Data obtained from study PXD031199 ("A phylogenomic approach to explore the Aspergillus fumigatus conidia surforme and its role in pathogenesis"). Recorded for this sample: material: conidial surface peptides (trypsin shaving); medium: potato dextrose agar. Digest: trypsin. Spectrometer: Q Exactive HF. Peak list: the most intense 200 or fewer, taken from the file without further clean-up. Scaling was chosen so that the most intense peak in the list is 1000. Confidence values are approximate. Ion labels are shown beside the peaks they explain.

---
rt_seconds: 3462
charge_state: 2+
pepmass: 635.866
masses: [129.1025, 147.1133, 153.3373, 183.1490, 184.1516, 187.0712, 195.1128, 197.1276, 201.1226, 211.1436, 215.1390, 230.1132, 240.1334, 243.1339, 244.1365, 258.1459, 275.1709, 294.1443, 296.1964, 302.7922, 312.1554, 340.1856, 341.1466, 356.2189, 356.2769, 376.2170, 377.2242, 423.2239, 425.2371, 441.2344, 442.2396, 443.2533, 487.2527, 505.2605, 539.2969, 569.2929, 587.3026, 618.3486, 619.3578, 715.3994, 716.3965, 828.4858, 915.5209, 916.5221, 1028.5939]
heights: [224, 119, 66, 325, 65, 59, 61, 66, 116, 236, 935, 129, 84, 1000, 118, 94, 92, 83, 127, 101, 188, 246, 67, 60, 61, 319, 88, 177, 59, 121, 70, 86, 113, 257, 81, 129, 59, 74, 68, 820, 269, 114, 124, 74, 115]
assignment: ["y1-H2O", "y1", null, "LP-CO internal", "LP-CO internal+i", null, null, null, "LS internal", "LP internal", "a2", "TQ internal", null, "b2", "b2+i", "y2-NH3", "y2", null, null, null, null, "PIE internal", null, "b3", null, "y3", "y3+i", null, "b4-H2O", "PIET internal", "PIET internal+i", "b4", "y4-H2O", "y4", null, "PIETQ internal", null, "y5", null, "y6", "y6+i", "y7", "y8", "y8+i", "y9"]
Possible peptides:
1) IELSLPIETQK (0.99)
PTMs: none
Elemental formula: C57H99N13O19
Bond coverage: 9 of 10
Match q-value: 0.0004
Precursor neutral mass: 1269.717 Da